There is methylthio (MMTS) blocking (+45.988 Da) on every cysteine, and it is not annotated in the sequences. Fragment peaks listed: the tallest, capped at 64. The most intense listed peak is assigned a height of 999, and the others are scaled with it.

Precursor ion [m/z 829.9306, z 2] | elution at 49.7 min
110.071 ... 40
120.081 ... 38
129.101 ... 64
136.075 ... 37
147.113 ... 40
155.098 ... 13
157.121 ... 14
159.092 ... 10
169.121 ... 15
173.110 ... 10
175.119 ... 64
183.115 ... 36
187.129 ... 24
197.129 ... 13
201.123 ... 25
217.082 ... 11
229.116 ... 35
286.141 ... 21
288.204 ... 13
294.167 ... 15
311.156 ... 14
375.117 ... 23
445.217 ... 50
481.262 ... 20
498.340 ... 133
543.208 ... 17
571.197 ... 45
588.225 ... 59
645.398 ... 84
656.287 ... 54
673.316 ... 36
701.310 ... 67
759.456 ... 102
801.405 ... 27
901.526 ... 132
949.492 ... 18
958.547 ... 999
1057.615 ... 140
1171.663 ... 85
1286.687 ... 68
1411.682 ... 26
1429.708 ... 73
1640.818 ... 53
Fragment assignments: 120.081 immonium F, 175.119 y1, 201.123 a2, 229.116 b2, 286.141 b3, 288.204 y2, 375.117 internal-DGSD, 498.340 y4, 673.316 a7, 701.310 b7, 759.456 y6, 901.526 y8, 958.547 y9, 1057.615 y10, 1171.663 y11, 1286.687 y12
Proposed sequence: IDGSDNVGAANFPIIR
P(correct): 99%
Mods: none; Chemical formula: C72H115N21O24; Calculated monoisotopic mass: 1657.8424 Da; Error: +2.6 ppm; Backbone bonds with an ion: 11 of 15; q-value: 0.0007

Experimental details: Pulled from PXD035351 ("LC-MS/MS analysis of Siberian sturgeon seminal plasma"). Taxonomy: Acipenser baerii. Protease used: trypsin. Note that the instrument was Orbitrap Exploris 480.